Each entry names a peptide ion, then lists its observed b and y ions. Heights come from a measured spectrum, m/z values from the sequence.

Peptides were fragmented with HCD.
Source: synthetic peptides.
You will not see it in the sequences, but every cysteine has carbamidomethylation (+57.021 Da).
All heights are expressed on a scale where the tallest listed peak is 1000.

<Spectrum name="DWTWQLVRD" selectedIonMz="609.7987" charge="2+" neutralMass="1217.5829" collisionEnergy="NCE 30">
<productMz>290.146 302.114 389.214 403.161 408.722 502.298 630.357 717.299 816.436 917.484</productMz>
<intensity>360 560 220 220 40 390 710 30 780 1000</intensity>
<ion>"y2+" "b2+" "y3+" "b3+" "y6++" "y4+" "y5+" "b5+" "y6+" "y7+"</ion>
</Spectrum>

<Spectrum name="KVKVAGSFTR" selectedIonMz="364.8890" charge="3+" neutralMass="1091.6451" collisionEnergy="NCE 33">
<productMz>175.119 228.171 276.167 423.235 433.248 510.267 567.289 638.326 737.394</productMz>
<intensity>950 250 650 633 133 400 1000 817 700</intensity>
<ion>"y1+" "b2+" "y2+" "y3+" "y8++" "y4+" "y5+" "y6+" "y7+"</ion>
</Spectrum>

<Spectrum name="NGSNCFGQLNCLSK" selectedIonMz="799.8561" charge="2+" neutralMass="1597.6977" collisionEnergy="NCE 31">
<productMz>147.113 172.072 234.145 259.104 347.229 373.147 507.260 533.177 613.786 621.302 670.808 734.387 737.267 862.445 865.326 919.467 978.410 1066.535 1226.566 1340.609 1427.641</productMz>
<intensity>120 270 410 140 180 190 370 80 40 550 10 460 20 150 10 1000 20 560 240 140 30</intensity>
<ion>"y1+" "b2+" "y2+" "b3+" "y3+" "b4+" "y4+" "b5+" "y10++" "y5+" "y11++" "y6+" "b7+" "y7+" "b8+" "y8+" "b9+" "y9+" "y10+" "y11+" "y12+"</ion>
</Spectrum>

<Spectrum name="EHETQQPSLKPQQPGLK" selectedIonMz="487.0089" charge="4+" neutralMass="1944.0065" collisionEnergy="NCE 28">
<productMz>147.113 249.103 267.109 313.132 377.162 384.224 396.151 398.240 414.271 448.272 497.199 504.814 548.330 596.856 600.308 625.258 670.388 753.316 767.441 775.438 895.536</productMz>
<intensity>89 63 76 101 38 38 76 177 139 76 89 51 127 1000 25 165 25 51 291 25 51</intensity>
<ion>"y1+" "b4++" "b2+" "b5++" "b6++" "y7++" "b3+" "y11+++" "y4+" "y8++" "b4+" "y9++" "y10++" "y11++" "b16+++" "b5+" "y6+" "b6+" "y7+" "y14++" "y8+"</ion>
</Spectrum>

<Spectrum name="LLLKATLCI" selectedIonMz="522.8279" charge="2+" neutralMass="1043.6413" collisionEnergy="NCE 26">
<productMz>132.102 227.175 292.133 457.281 640.439 705.396 753.523 818.480 913.554 931.565</productMz>
<intensity>571 714 702 310 155 238 607 1000 500 107</intensity>
<ion>"y1+" "b2+" "y2+" "b8++" "b6+" "y6+" "b7+" "y7+" "b8+" "y8+"</ion>
</Spectrum>

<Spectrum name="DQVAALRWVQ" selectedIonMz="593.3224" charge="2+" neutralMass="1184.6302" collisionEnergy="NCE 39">
<productMz>147.076 244.093 246.145 343.161 414.198 485.235 588.325 701.409 754.421 772.446 843.484 940.500 942.552 1039.568</productMz>
<intensity>300 1000 20 140 30 20 90 140 110 280 660 50 350 20</intensity>
<ion>"y1+" "b2+" "y2+" "b3+" "b4+" "b5+" "y4+" "y5+" "b7+" "y6+" "y7+" "b8+" "y8+" "b9+"</ion>
</Spectrum>

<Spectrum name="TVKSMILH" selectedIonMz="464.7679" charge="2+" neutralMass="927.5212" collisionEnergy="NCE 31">
<productMz>156.077 201.123 269.161 364.710 382.245 416.250 513.285 600.317 660.375 728.412</productMz>
<intensity>1000 160 310 220 90 60 130 500 70 530</intensity>
<ion>"y1+" "b2+" "y2+" "y6++" "y3+" "b4+" "y4+" "y5+" "b6+" "y6+"</ion>
</Spectrum>

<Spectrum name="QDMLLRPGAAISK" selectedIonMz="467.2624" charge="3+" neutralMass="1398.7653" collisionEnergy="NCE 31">
<productMz>147.113 234.145 244.093 322.192 347.229 375.133 400.243 418.266 456.785 489.303 513.327 527.279 546.325 578.847 636.361 643.377 799.478 912.562</productMz>
<intensity>230 400 70 80 50 30 360 30 1000 20 660 10 30 320 190 230 20 10</intensity>
<ion>"y1+" "y2+" "b2+" "y7++" "y3+" "b3+" "y8++" "y4+" "y9++" "y5+" "y10++" "b10++" "y6+" "y11++" "y12++" "y7+" "y8+" "y9+"</ion>
</Spectrum>

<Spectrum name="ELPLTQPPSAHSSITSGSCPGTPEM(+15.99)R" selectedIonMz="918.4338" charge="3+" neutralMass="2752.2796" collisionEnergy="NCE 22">
<productMz>243.134 402.189 548.250 554.318 682.377 803.372 963.402 975.965 1036.462 1100.491 1103.526 1151.015 1256.084</productMz>
<intensity>65 32 97 32 129 194 32 32 1000 97 32 129 161</intensity>
<ion>"b2+" "y7++" "y4+" "b5+" "b6+" "y7+" "y8+" "b19++" "y20++" "y21++" "b22++" "y22++" "y24++"</ion>
</Spectrum>